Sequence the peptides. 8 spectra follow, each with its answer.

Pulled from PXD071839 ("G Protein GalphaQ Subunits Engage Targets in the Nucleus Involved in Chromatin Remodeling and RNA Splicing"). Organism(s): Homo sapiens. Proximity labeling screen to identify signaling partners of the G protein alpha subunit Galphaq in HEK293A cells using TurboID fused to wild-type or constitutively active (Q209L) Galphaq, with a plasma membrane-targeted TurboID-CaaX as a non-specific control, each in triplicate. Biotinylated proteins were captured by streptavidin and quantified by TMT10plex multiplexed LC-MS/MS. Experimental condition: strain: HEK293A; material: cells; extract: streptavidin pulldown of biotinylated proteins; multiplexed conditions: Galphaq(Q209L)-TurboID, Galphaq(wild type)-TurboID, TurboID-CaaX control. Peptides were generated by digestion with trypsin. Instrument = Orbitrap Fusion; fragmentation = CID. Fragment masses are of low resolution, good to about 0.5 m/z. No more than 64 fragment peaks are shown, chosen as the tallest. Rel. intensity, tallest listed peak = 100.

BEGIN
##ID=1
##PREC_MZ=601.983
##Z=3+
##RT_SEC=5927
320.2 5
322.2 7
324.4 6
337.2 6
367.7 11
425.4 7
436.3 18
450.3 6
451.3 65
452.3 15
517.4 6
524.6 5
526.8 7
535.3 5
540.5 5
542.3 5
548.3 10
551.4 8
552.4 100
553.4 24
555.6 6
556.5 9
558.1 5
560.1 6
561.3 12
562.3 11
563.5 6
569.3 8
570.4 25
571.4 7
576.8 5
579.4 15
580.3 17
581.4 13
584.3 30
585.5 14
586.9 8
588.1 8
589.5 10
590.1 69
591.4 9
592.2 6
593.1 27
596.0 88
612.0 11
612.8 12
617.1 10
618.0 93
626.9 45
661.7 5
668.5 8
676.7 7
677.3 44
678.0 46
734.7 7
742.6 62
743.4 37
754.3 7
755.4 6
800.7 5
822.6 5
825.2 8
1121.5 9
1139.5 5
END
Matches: {"(+304.21)-MPSDSDDSLTK(+304.21)": "99%"}
Modifications: a TMTpro tag on the N-terminus and a TMTpro tag on K11
Formula: C63[13C]14H128N14[15N]4O28S
Explained intensity: 49%
Fragment assignments:
552.4	y2
618.0	b9-18^2+
596.0	precursor-18^3+
451.3	y1
626.9	b9^2+
677.3	b10^2+
593.1	y8^2+
570.4	b8^2+
553.4	y2 13C
436.3	b1
452.3	y1 13C
561.3	b8-18^2+
1121.5	b8-18
668.5	b10-18^2+
1139.5	b8

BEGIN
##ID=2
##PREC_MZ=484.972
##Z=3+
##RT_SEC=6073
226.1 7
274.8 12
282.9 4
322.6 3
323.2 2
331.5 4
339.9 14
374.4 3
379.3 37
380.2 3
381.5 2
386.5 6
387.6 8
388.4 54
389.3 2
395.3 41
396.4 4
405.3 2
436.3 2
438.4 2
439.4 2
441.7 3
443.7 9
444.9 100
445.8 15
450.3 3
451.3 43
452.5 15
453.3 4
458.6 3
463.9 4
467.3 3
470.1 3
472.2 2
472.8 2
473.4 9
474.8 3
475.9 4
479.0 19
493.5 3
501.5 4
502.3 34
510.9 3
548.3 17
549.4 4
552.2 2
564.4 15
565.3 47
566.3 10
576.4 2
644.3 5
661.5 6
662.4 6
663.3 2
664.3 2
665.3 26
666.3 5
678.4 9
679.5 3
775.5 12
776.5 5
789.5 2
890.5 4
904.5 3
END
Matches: {"(+304.21)-YPPINLK(+304.21)": "98%"}
Modifications: a TMTpro tag on the N-terminus and a TMTpro tag on K7
Formula: C57[13C]14H115N11[15N]4O16
Explained intensity: 60%
Organism: Homo sapiens
Fragment assignments:
444.9	y5^2+
388.4	b4^2+
565.3	b2
451.3	y1
379.3	b4-18^2+
479.0	precursor-18^3+
548.3	b2-17
564.4	y2
452.5	y1 13C
339.9	y3^2+
775.5	b4
566.3	b2 13C
678.4	y3
226.1	y1^2+
776.5	b4 13C
644.3	b3-18
549.4	b2-17 13C
679.5	y3 13C

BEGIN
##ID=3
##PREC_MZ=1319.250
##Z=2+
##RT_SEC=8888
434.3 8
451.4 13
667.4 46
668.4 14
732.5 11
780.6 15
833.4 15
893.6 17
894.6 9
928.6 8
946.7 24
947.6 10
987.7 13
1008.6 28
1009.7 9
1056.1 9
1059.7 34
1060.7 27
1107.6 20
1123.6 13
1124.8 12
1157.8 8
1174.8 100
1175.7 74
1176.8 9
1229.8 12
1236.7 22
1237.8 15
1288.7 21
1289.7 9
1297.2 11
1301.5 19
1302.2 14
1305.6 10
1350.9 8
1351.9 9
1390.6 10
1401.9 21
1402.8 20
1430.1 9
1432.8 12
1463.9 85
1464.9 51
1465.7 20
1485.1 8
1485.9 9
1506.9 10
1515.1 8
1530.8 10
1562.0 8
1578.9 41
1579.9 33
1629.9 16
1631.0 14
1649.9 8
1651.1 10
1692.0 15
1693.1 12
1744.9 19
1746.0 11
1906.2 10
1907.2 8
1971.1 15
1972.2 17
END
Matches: {"(+304.21)-ELGQTLIDGGILDDIISEK(+304.21)": "99%"}
Modifications: a TMTpro tag on the N-terminus and a TMTpro tag on K19
Formula: C104[13C]14H199N23[15N]4O39
Explained intensity: 79%
Organism: Homo sapiens
Fragment assignments:
1174.8	b8
1463.9	y11
1175.7	b8 13C
1464.9	y11 13C
667.4	y3
1578.9	y12
1059.7	b7
1579.9	y12 13C
1008.6	y6
1060.7	b7 13C
946.7	b6
1236.7	y8
1401.9	b11
1288.7	b10
1402.8	b11 13C
1744.9	b14
893.6	y5
1972.2	b16 13C
1629.9	b13
833.4	b5
780.6	y4
1971.1	b16
1237.8	y8 13C
1692.0	y13
1631.0	b13 13C
668.4	y3 13C
1123.6	y7
451.4	y1
1693.1	y13 13C
1124.8	y7 13C
732.5	b4 or y11^2+
1746.0	b14 13C
947.6	b6 13C
1906.2	y15
1289.7	b10 13C
894.6	y5 13C
1009.7	y6 13C
928.6	b6-18
1562.0	y12-17
1907.2	y15 13C
434.3	b1

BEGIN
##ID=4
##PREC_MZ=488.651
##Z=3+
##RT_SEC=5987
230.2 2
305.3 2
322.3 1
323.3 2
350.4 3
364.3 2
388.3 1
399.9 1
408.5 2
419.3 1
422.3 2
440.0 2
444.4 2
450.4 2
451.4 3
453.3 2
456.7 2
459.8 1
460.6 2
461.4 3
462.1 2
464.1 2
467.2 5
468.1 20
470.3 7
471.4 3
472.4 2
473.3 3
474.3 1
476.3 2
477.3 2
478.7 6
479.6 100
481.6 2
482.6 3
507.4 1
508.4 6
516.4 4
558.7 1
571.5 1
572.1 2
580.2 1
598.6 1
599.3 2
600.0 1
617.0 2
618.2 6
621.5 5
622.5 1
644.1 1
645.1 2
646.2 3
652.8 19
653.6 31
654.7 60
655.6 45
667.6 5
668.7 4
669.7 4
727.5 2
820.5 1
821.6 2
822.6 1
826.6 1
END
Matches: {"(+304.21)-RPWVLGK(+304.21)": "90%"}
Modifications: a TMTpro tag on the N-terminus and a TMTpro tag on K7
Formula: C57[13C]14H116N14[15N]4O14
Explained intensity: 4%
Organism: Homo sapiens
Fragment assignments:
508.4	y2
621.5	y3
451.4	y1
461.4	b1
622.5	y3 13C

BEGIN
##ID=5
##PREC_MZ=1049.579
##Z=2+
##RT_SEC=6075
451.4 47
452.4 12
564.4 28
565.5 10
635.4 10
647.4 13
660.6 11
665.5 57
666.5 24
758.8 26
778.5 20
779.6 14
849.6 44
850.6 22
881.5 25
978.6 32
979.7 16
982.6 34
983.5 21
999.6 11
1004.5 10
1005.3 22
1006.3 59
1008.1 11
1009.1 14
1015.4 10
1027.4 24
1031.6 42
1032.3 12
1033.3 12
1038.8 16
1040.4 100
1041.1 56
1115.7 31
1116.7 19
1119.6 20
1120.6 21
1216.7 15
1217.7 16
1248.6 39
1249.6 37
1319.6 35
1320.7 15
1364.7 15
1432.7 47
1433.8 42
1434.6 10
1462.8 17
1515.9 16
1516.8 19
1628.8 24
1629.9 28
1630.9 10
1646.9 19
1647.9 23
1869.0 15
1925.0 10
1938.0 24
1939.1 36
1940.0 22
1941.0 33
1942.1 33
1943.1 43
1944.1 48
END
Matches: {"(+304.21)-GGNNSFTHEALTLK(+304.21) with an M+1 precursor": "90%"}
Modifications: a TMTpro tag on the N-terminus and a TMTpro tag on K14
Formula: C80[13C]14H151N21[15N]4O28
Explained intensity: 57%
Fragment assignments:
1040.4	precursor-18^2+
665.5	y3
1432.7	b11
451.4	y1
849.6	y5
1433.8	b11 13C
1248.6	b9
1249.6	b9 13C
1319.6	b10
982.6	b7
978.6	y6
1115.7	y7
564.4	y2
1629.9	b13-17
881.5	b6
1628.8	b13-18
666.5	y3 13C
1647.9	b13 13C
850.6	y5 13C
983.5	b7 13C
1119.6	b8
778.5	y4
1516.8	b12-17
1646.9	b13
1116.7	y7 13C
979.7	y6 13C
1320.7	b10 13C
1216.7	y8
647.4	b4
452.4	y1 13C
660.6	b10^2+
565.5	y2 13C
1630.9	b13-17 13C

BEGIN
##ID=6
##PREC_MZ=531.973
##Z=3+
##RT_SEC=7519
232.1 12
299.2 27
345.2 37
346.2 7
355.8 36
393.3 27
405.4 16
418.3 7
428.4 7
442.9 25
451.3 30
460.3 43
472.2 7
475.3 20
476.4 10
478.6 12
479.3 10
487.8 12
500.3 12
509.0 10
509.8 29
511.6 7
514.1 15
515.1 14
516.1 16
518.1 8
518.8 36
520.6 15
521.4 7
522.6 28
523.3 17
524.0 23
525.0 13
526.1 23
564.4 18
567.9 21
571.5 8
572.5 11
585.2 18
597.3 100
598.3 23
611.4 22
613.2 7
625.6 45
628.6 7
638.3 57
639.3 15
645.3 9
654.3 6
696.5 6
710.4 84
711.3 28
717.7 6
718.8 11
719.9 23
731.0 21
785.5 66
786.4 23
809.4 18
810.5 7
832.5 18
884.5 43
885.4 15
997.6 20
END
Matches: {"(+304.21)-AVYFVLHDGLR": "99%"}
Modifications: a TMTpro tag on the N-terminus
Formula: C69[13C]7H117N17[15N]2O18
Explained intensity: 56%
Organism: Homo sapiens
Fragment assignments:
597.3	y5
710.4	y6 or b10^2+
785.5	b4
638.3	b3
625.6	b8^2+
460.3	y4
884.5	b5
345.2	y3
355.8	y6^2+
299.2	y5^2+
442.9	b5^2+
598.3	y5 13C
786.4	b4 13C
526.1	precursor-18^3+
567.9	b7^2+
475.3	b2
997.6	b6
809.4	y7
405.4	y7^2+
885.4	b5 13C
639.3	b3 13C
479.3	y8^2+
810.5	y7 13C

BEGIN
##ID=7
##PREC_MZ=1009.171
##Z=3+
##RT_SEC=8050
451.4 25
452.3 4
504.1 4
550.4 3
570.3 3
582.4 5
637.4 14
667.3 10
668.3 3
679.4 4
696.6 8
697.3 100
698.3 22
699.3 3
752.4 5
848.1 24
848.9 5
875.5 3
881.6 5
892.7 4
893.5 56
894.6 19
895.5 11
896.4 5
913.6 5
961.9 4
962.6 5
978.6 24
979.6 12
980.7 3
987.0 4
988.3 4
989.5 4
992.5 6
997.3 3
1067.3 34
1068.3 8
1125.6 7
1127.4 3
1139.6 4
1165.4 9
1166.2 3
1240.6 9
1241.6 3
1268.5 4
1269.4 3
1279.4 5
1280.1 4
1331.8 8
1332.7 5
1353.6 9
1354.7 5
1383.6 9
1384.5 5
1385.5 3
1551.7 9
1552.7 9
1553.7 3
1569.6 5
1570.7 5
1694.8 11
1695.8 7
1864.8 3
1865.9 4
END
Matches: {"(+304.21)-NYDPVLPPMPEDIDDEEDSVK(+304.21)": "99%"}
Modifications: a TMTpro tag on the N-terminus and a TMTpro tag on K21
Formula: C120[13C]14H207N25[15N]4O47S
Explained intensity: 68%
Organism: Homo sapiens
Fragment assignments:
697.3	b3
893.5	b5 or b13^2+
1067.3	y16^2+
451.4	y1
978.6	a6
848.1	y12^2+
698.3	b3 13C
637.4	y3
1694.8	y12
1165.4	y18^2+
1353.6	y9
1240.6	y8
1331.8	b9
1125.6	y7
1695.8	y12 13C
992.5	y6-18
1354.7	y9 13C
913.6	y13^2+
881.6	y5
752.4	y4
582.4	b2
1332.7	b9 13C
679.4	b3-18
989.5	b6-17
452.3	y1 13C
550.4	y2
875.5	b5-18
1241.6	y8 13C

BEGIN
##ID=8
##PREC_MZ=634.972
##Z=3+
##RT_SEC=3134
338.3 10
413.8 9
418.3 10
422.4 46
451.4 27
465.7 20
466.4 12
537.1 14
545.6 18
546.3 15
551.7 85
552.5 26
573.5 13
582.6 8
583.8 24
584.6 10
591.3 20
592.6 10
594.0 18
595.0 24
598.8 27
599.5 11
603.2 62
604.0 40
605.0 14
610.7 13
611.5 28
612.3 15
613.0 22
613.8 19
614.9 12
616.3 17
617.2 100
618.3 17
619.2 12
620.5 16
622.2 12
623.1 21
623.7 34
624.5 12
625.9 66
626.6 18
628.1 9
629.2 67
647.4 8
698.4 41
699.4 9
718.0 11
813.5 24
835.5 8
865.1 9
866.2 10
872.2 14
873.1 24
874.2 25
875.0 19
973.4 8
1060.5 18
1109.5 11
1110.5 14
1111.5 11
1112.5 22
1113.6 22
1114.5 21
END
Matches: {"(+304.21)-ATNHDSC(+57.02)DSC(+57.02)K(+304.21)": "99%"}
Modifications: a TMTpro tag on the N-terminus, carbamidomethylation on C7, carbamidomethylation on C10 and a TMTpro tag on K11
Formula: C63[13C]14H125N19[15N]4O28S2
Explained intensity: 27%
Organism: Homo sapiens
Fragment assignments:
629.2	precursor-18^3+
603.2	b8^2+
422.4	b5^2+
698.4	y3
611.5	y2
451.4	y1
813.5	y4
465.7	b6^2+
591.3	b3
1060.5	y6
718.0	b10-18^2+
699.4	y3 13C
973.4	y5